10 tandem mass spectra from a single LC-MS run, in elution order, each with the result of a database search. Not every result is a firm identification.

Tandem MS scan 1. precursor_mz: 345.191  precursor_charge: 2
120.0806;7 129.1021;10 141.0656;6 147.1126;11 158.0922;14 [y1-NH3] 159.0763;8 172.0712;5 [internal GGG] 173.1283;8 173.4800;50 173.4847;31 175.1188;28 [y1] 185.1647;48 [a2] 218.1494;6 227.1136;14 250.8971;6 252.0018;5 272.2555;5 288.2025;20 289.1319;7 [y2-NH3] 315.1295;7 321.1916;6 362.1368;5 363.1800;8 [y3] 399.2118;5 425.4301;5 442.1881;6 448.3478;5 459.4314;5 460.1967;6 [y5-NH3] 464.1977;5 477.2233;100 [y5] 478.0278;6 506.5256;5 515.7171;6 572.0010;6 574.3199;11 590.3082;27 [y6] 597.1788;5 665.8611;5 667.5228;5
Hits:
* VLGGGMR: 85%
Elemental formula: C28H52N10O8S
Intensity explained: 46%

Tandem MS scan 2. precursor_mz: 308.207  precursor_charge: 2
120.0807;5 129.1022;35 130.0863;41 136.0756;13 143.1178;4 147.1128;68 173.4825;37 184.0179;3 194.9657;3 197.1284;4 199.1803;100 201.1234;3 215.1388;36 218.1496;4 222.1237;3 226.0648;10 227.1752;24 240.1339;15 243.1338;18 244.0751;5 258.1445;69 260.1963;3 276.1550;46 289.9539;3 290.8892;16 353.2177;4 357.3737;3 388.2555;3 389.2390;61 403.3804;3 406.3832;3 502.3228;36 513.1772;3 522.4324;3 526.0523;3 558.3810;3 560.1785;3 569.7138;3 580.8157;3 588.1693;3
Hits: no confident match

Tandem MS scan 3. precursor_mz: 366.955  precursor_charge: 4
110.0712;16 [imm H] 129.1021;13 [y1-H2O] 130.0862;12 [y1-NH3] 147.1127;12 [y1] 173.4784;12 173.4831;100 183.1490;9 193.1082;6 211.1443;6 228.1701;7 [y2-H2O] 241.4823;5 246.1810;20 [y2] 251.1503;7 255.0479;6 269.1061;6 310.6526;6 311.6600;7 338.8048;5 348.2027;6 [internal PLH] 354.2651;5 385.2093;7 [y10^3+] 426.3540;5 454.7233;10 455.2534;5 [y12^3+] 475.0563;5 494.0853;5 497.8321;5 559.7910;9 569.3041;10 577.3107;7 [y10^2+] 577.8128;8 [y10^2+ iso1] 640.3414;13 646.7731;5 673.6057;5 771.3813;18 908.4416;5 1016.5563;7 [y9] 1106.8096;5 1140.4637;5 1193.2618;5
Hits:
* TPLHMASLRPDVK: 90%
Elemental formula: C64H109N19O18S
Intensity explained: 29%

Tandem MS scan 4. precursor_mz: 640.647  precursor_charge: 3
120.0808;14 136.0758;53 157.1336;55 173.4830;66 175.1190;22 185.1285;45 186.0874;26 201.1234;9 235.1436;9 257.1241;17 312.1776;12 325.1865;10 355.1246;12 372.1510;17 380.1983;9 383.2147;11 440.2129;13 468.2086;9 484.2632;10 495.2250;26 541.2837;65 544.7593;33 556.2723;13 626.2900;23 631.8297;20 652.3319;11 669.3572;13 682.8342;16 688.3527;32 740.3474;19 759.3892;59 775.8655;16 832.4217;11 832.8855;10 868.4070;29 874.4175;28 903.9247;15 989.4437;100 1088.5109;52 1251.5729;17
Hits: not identified

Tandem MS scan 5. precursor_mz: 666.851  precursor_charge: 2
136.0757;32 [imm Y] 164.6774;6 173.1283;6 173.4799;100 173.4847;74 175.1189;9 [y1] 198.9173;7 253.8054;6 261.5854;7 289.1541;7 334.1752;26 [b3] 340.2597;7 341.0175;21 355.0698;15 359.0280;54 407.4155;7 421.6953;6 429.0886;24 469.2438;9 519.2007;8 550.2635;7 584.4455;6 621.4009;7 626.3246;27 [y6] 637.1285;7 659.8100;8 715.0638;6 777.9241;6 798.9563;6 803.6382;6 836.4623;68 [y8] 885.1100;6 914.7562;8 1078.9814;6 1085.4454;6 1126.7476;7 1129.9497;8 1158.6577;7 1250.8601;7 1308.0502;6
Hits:
* LGYYPLPAPGER: 75%

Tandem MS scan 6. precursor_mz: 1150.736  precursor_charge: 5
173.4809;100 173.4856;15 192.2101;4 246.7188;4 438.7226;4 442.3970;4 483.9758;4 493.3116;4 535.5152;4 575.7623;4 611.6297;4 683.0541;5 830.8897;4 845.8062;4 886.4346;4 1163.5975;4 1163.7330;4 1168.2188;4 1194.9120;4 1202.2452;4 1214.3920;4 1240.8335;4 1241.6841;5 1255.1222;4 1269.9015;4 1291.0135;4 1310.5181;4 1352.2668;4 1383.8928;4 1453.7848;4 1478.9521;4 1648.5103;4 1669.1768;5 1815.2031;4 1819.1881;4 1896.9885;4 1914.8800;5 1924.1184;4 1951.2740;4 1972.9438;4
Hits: unknown

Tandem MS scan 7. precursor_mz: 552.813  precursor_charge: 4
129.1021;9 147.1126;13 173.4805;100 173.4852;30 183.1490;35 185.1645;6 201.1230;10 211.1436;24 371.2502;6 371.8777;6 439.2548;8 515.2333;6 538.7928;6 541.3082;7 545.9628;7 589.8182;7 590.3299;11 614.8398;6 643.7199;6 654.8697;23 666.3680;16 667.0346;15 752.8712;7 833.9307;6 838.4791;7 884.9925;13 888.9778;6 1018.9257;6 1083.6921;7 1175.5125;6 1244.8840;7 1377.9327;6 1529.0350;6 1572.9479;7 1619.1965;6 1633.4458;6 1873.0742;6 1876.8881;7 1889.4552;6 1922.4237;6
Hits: no peptide assigned

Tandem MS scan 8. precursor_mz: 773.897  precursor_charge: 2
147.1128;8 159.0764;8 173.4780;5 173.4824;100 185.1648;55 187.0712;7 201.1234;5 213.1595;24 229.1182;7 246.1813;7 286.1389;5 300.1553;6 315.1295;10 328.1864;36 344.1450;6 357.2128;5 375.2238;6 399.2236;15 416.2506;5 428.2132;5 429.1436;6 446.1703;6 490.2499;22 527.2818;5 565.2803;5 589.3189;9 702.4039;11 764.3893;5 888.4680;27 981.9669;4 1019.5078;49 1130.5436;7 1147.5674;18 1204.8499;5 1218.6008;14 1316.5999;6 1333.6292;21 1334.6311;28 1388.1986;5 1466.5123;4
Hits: unknown
Some peaks fit a peptide that may have been co-isolated: VLDAQMDALVDEVK, 2+, precursor 773.40. Ions: y1 147.1128, b2 213.1595, y2 246.1813, b3 328.1864, y3 375.2238, b4 399.2236, y4 490.2499, b5 527.2818, y5 589.3189, y6 702.4039, y8 888.4680, y9 1019.5078, y10 1147.5674, y11 1218.6008, y12 1333.6292

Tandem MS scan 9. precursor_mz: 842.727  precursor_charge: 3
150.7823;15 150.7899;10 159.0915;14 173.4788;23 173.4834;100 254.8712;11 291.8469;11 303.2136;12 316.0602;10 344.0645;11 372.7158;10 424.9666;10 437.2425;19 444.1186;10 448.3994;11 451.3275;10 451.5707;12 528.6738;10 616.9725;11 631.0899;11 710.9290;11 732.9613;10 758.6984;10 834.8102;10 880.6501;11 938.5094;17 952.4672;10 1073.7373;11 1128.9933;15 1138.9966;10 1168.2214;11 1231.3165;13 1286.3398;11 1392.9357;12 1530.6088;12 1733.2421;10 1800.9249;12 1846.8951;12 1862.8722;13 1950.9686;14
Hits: no confident match

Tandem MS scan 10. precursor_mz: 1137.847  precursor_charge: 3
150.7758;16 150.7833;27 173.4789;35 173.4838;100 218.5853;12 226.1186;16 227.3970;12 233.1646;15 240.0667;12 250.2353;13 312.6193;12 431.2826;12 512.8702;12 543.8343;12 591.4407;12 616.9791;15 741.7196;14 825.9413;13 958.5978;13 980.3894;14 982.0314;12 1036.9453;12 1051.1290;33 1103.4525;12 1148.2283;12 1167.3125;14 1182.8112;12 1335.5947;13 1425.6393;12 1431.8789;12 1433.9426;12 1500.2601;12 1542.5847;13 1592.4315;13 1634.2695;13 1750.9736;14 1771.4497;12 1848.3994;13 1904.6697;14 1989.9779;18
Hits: no peptide assigned

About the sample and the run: Origin (species): Chlamydomonas reinhardtii. Conditions of this sample: material: soluble secretome of mating gametes; extract: SDS-PAGE gel slice, tryptic digest. Proteolysis was carried out with trypsin. Fragmentation: HCD; instrument: Orbitrap Fusion.